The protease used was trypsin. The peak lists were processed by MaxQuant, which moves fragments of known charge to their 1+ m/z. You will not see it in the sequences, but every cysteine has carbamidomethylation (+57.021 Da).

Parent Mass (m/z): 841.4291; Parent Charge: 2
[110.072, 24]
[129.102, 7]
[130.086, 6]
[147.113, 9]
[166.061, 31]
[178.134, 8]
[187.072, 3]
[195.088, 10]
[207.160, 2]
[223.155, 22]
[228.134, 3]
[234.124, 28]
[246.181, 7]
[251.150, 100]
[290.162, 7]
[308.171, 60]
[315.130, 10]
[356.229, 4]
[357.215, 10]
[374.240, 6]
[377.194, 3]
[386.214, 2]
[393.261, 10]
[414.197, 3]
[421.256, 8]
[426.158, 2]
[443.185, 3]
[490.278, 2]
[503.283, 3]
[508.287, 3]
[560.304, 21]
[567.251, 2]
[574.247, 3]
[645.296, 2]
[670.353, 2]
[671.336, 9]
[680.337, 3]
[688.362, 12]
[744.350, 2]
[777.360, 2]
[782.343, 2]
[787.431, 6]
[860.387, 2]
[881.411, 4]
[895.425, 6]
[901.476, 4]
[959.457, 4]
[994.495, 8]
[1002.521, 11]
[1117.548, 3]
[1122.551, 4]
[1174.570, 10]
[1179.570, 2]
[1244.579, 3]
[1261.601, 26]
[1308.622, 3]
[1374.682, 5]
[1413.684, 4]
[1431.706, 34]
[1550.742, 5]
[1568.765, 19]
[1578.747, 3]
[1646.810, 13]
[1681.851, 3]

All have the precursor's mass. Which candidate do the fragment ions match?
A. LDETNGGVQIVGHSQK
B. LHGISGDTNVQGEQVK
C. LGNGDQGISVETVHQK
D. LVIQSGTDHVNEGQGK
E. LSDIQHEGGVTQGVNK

Which one? B, LHGISGDTNVQGEQVK.

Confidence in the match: firm, 99%
Peak annotations: 110.072: imm(H); 129.102: y1-H2O; 130.086: y1-NH3; 147.113: y1; 187.072: GE internal; 195.088: HG internal; 223.155: a2; 228.134: VQ internal; 246.181: y2; 251.150: b2; 290.162: b3-H2O; 308.171: b3; 315.130: QGE internal; 356.229: y3-H2O; 357.215: y3-NH3; 374.240: y3; 393.261: a4; 414.197: VQGE internal; 421.256: b4; 443.185: QGEQ internal; 490.278: b5-H2O; 503.283: y4; 508.287: b5; 560.304: y5; 670.353: y6-H2O; 671.336: y6-NH3; 680.337: b7; 688.362: y6; 787.431: y7; 895.425: b9; 901.476: y8; 994.495: b10; 1002.521: y9; 1117.548: y10; 1122.551: b11; 1174.570: y11; 1179.570: b12; 1244.579: y12-NH3; 1261.601: y12; 1308.622: b13; 1374.682: y13; 1413.684: y14-H2O; 1431.706: y14; 1550.742: y15-H2O; 1568.765: y15; 1681.851: precursor